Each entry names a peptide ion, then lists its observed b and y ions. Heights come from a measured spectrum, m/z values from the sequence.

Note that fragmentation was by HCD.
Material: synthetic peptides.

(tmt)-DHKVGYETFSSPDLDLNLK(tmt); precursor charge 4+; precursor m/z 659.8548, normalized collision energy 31
mz:1074.53 ab:10.00 [b_17(2+)]
mz:960.96 ab:52.00 [b_15(2+)]
mz:903.45 ab:11.00 [b_14(2+)]
mz:846.91 ab:31.01 [b_13(2+)]
mz:831.51 ab:11.00 [y_5]
mz:754.38 ab:7.00 [b_18(3+)]
mz:740.87 ab:24.00 [b_11(2+)]
mz:739.41 ab:3.00 [y_11(2+)]
mz:716.69 ab:16.00 [b_17(3+)]
mz:716.49 ab:18.99 [y_4]
mz:697.35 ab:14.00 [b_10(2+)]
mz:678.67 ab:13.00 [b_16(3+)]
mz:653.84 ab:10.00 [b_9(2+)]
mz:640.98 ab:100.00 [b_15(3+)]
mz:603.40 ab:58.98 [y_3]
mz:602.64 ab:10.00 [b_14(3+)]
mz:578.84 ab:4.00 [y_8(2+)]
mz:564.94 ab:39.99 [b_13(3+)]
mz:494.25 ab:5.00 [b_11(3+)]
mz:489.36 ab:39.99 [y_2]
mz:482.26 ab:10.00 [b_2]
mz:465.26 ab:3.00 [b_6(2+)]
mz:376.28 ab:73.00 [y_1]
mz:345.20 ab:6.00 [b_1]
mz:302.21 ab:3.00 [y_3(2+)]
mz:245.18 ab:2.00 [y_2(2+)]

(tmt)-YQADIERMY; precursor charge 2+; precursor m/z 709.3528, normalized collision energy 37
mz:1025.47 ab:12.00 [y_8]
mz:949.48 ab:18.01 [b_6]
mz:897.41 ab:8.00 [y_7]
mz:826.38 ab:5.00 [y_6]
mz:820.44 ab:22.00 [b_5]
mz:711.35 ab:52.00 [y_5]
mz:707.36 ab:100.00 [b_4]
mz:618.82 ab:1.00 [b_8(2+)]
mz:598.27 ab:4.00 [y_4]
mz:592.33 ab:10.00 [b_3]
mz:553.30 ab:18.99 [b_7(2+)]
mz:521.29 ab:18.01 [b_2]
mz:469.22 ab:17.00 [y_3]
mz:393.23 ab:18.99 [b_1]
mz:313.12 ab:5.00 [y_2]
mz:182.08 ab:5.00 [y_1]

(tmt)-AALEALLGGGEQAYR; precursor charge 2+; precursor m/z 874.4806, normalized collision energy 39
mz:1573.84 ab:4.00 [b_14]
mz:1447.75 ab:12.00 [y_14]
mz:1410.78 ab:1.00 [b_13]
mz:1376.72 ab:11.00 [y_13]
mz:1339.74 ab:2.00 [b_12]
mz:1263.63 ab:15.00 [y_12]
mz:1211.68 ab:5.00 [b_11]
mz:1134.59 ab:24.00 [y_11]
mz:1082.64 ab:3.00 [b_10]
mz:1063.55 ab:12.00 [y_10]
mz:1025.62 ab:4.00 [b_9]
mz:968.60 ab:6.00 [b_8]
mz:950.47 ab:22.00 [y_9]
mz:911.58 ab:18.01 [b_7]
mz:837.38 ab:32.01 [y_8]
mz:798.49 ab:49.00 [b_6]
mz:780.36 ab:7.00 [y_7]
mz:723.34 ab:3.00 [y_6]
mz:685.41 ab:70.02 [b_5]
mz:666.32 ab:2.00 [y_5]
mz:614.37 ab:74.02 [b_4]
mz:537.28 ab:30.00 [y_4]
mz:485.33 ab:49.00 [b_3]
mz:409.22 ab:9.00 [y_3]
mz:372.24 ab:100.00 [b_2]
mz:338.18 ab:9.00 [y_2]
mz:301.21 ab:83.01 [b_1]
mz:175.12 ab:50.98 [y_1]

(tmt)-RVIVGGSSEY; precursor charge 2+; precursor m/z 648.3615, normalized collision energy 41
mz:1114.64 ab:18.01 [b_9]
mz:985.60 ab:27.00 [b_8]
mz:898.57 ab:37.99 [b_7]
mz:811.54 ab:50.00 [b_6]
mz:754.51 ab:23.00 [b_5]
mz:697.49 ab:23.00 [b_4]
mz:598.42 ab:37.01 [b_3]
mz:557.82 ab:30.00 [b_9(2+)]
mz:493.30 ab:37.01 [b_8(2+)]
mz:485.34 ab:23.00 [b_2]
mz:449.79 ab:50.00 [b_7(2+)]
mz:406.27 ab:47.00 [b_6(2+)]
mz:386.27 ab:50.00 [b_1]
mz:377.76 ab:22.00 [b_5(2+)]
mz:182.08 ab:100.00 [y_1]

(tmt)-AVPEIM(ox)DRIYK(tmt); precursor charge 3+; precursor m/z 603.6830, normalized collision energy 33
mz:1001.52 ab:6.82 [b_7]
mz:808.52 ab:2.27 [y_4]
mz:754.92 ab:9.09 [y_10(2+)]
mz:739.46 ab:25.00 [b_5]
mz:717.39 ab:4.54 [b_10(2+)]
mz:705.39 ab:38.65 [y_9(2+)]
mz:652.42 ab:36.35 [y_3]
mz:626.37 ab:79.54 [b_4]
mz:592.34 ab:61.38 [y_7(2+)]
mz:579.31 ab:20.46 [b_8(2+)]
mz:539.34 ab:68.16 [y_2]
mz:462.28 ab:15.91 [y_5(2+)]
mz:404.77 ab:100.00 [y_4(2+)]
mz:400.28 ab:93.16 [b_2]
mz:376.28 ab:34.08 [y_1]
mz:301.21 ab:40.92 [b_1]

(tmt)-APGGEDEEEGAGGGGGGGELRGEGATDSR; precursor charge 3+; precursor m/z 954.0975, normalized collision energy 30
mz:1300.07 ab:100.00 [b_27(2+)]
mz:1280.54 ab:50.00 [y_28(2+)]
mz:1128.00 ab:10.00 [b_23(2+)]
mz:1052.96 ab:20.00 [y_23(2+)]
mz:859.40 ab:10.00 [y_20(2+)]
mz:756.37 ab:10.00 [b_6]
mz:301.21 ab:30.00 [b_1]
mz:262.15 ab:70.02 [y_2]